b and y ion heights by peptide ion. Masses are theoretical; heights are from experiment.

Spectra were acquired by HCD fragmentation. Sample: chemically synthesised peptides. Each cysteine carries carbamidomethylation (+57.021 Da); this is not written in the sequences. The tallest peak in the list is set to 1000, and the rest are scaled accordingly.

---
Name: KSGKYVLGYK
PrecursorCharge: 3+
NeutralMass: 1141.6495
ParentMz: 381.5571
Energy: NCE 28
masses: [147.113, 216.134, 240.644, 273.156, 282.661, 290.179, 310.176, 332.195, 367.198, 371.710, 401.251, 435.758, 464.269, 480.282, 498.779, 507.785, 564.314, 579.350, 663.382, 742.413, 833.488, 870.508]
heights: [370, 20, 50, 120, 20, 30, 310, 30, 740, 10, 140, 80, 100, 1000, 40, 610, 80, 360, 50, 370, 40, 20]
assignment: ["y1", "b2", "y4^2", "b3", "b5^2", "y5^2", "y2", "b6^2", "y3", "y6^2", "b4", "y7^2", "y8^2", "y4", "b9^2", "y9^2", "b5", "y5", "b6", "y6", "b8", "y7"]

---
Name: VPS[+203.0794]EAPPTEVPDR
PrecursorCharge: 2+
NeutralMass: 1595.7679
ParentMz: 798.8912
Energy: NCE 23
masses: [175.119, 197.128, 387.199, 455.735, 486.267, 487.240, 491.254, 616.282, 687.320, 749.357, 813.410, 910.463, 981.500, 1110.543, 1111.515, 1210.584, 1400.654, 1422.663]
heights: [50, 100, 290, 240, 130, 30, 10, 40, 270, 250, 70, 1000, 180, 60, 50, 50, 40, 10]
assignment: ["y1", "b2", "y3", "y8^2", "y4", "b3", "y9^2", "b4", "b5", "y12^2", "y7", "y8", "y9", "y10", "b9", "b10", "y11", "b12"]

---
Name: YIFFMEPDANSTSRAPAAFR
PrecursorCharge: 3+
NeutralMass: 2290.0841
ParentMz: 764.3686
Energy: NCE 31
masses: [175.119, 277.155, 424.223, 532.286, 561.314, 571.292, 624.826, 632.352, 682.339, 730.866, 795.387, 860.907, 934.441, 1007.976]
heights: [60, 380, 140, 10, 40, 10, 440, 30, 40, 1000, 430, 720, 580, 760]
assignment: ["y1", "b2", "b3", "y10^2", "y5", "b4", "y12^2", "y6", "y13^2", "y14^2", "y15^2", "y16^2", "y17^2", "y18^2"]

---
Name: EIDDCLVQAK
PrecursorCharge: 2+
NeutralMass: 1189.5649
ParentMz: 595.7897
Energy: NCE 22
masses: [147.113, 218.150, 243.134, 346.208, 358.161, 359.699, 417.213, 445.277, 473.188, 474.726, 531.268, 558.361, 633.218, 718.392, 746.303, 833.419, 845.371, 948.445, 973.430, 1044.467]
heights: [170, 430, 270, 770, 20, 60, 70, 580, 30, 220, 60, 340, 30, 320, 40, 290, 40, 1000, 30, 20]
assignment: ["y1", "y2", "b2", "y3", "b3", "y6^2", "y7^2", "y4", "b4", "y8^2", "y9^2", "y5", "b5", "y6", "b6", "y7", "b7", "y8", "b8", "b9"]

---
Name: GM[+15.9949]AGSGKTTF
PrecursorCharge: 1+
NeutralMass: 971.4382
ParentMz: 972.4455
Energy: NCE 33
masses: [205.064, 276.101, 333.123, 420.155, 496.277, 553.298, 605.271, 640.330, 697.352, 706.319, 768.389, 807.367]
heights: [380, 200, 340, 380, 780, 1000, 540, 580, 800, 820, 780, 480]
assignment: ["b2", "b3", "b4", "b5", "y4", "y5", "b7", "y6", "y7", "b8", "y8", "b9"]

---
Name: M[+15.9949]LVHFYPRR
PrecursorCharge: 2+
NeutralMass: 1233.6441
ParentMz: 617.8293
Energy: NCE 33
masses: [175.119, 261.127, 360.195, 428.273, 438.235, 487.770, 497.254, 544.312, 591.336, 644.323, 738.405, 807.386, 875.464, 974.532, 1060.540]
heights: [1000, 260, 250, 180, 620, 390, 100, 170, 170, 80, 280, 50, 260, 80, 90]
assignment: ["y1", "b2", "b3", "y3", "y6^2", "y7^2", "b4", "y8^2", "y4", "b5", "y5", "b6", "y6", "y7", "b8"]

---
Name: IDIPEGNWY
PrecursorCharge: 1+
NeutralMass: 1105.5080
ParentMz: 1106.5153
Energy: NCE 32
masses: [229.118, 342.202, 368.160, 539.225, 739.362, 765.320, 878.404, 925.441]
heights: [120, 50, 160, 170, 40, 1000, 80, 50]
assignment: ["b2", "b3", "y2", "y4", "b7", "y6", "y7", "b8"]

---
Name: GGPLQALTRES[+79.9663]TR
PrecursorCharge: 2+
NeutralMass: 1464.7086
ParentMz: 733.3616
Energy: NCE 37
masses: [175.119, 212.103, 276.167, 325.187, 453.246, 524.283, 894.516, 942.440, 1013.478, 1023.558]
heights: [570, 1000, 410, 200, 70, 90, 70, 90, 70, 60]
assignment: ["y1", "b3", "y2", "b4", "b5", "b6", "b9", "y7", "y8", "b10"]

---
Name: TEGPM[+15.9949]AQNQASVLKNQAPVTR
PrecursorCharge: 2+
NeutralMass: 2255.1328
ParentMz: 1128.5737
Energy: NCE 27
masses: [175.119, 276.167, 472.288, 532.207, 543.325, 603.244, 671.383, 785.426, 862.974, 913.521, 973.404, 985.018, 1013.529, 1026.605, 1044.442, 1125.674, 1212.706, 1230.542, 1283.743, 1411.802, 1525.844, 1653.903, 1724.940, 1784.860]
heights: [140, 100, 660, 60, 230, 70, 140, 520, 110, 230, 80, 220, 1000, 420, 130, 130, 280, 70, 210, 140, 190, 180, 70, 160]
assignment: ["y1", "y2", "y4", "b5", "y5", "b6", "y6", "y7", "y16^2", "y8", "b9", "y18^2", "y19^2", "y9", "b10", "y10", "y11", "b12", "y12", "y13", "y14", "y15", "y16", "b17"]

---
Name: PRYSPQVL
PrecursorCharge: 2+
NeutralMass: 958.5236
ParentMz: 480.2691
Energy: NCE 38
masses: [132.102, 231.170, 252.632, 254.161, 301.158, 365.188, 417.224, 504.257, 601.309, 729.368, 828.436]
heights: [250, 150, 100, 140, 200, 80, 50, 720, 110, 1000, 50]
assignment: ["y1", "y2", "b4^2", "b2", "b5^2", "b6^2", "b3", "b4", "b5", "b6", "b7"]

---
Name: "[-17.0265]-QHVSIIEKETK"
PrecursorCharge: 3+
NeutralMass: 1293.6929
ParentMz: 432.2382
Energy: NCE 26
masses: [147.113, 248.160, 249.098, 253.153, 348.167, 374.216, 377.203, 430.758, 435.199, 474.274, 505.298, 523.808, 548.283, 634.341, 661.367, 747.425, 790.409, 860.509]
heights: [360, 520, 1000, 80, 460, 240, 150, 110, 320, 800, 250, 710, 260, 690, 120, 330, 130, 100]
assignment: ["y1", "y2", "b2", "y4^2", "b3", "y6^2", "y3", "y7^2", "b4", "y8^2", "y4", "y9^2", "b5", "y5", "b6", "y6", "b7", "y7"]